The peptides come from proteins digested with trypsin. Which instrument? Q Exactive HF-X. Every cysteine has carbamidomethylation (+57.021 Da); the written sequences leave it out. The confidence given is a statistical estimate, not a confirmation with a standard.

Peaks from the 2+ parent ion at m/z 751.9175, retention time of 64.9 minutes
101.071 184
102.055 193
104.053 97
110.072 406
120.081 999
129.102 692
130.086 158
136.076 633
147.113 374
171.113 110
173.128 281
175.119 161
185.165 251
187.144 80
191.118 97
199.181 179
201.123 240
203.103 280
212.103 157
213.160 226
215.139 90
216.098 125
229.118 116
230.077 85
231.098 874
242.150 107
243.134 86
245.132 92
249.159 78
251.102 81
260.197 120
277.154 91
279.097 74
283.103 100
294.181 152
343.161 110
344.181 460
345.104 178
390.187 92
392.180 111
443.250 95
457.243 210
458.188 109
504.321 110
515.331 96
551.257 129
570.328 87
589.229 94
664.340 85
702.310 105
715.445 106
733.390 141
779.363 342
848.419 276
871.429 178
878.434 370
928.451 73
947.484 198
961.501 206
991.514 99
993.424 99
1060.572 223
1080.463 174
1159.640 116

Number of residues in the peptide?
It has 12 residues.

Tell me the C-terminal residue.
Lysine (K).

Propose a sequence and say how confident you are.
TELVLVN[Deamidated]YIYFK (good, 90%)

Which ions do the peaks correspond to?
147.11 (y1), 294.18 (y2), 457.24 (y3), 570.33 (y4), 733.39 (y5), 848.42 (y6), 947.48 (y7), 1060.57 (y8), 1159.64 (y9), 231.10 (b2), 344.18 (b3), 443.25 (b4), 129.10 (y1-H2O), 130.09 (y1-NH3), 277.15 (y2-NH3), 203.10 (a2), 185.17 (int. LV-CO), 213.16 (int. LV), 215.14 (int. EL-CO), 243.13 (int. EL), 251.10 (int. N[Deamidated]Y-CO), 279.10 (int. N[Deamidated]Y), 392.18 (int. N[Deamidated]YI), 102.06 (imm(E)), 120.08 (imm(F)), 136.08 (imm(Y))

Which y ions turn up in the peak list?
y1, y2, y3, y4, y5, y6, y7, y8 and y9.

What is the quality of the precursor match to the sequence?
We calculate m/z 751.9107, so the error is +9.1 ppm.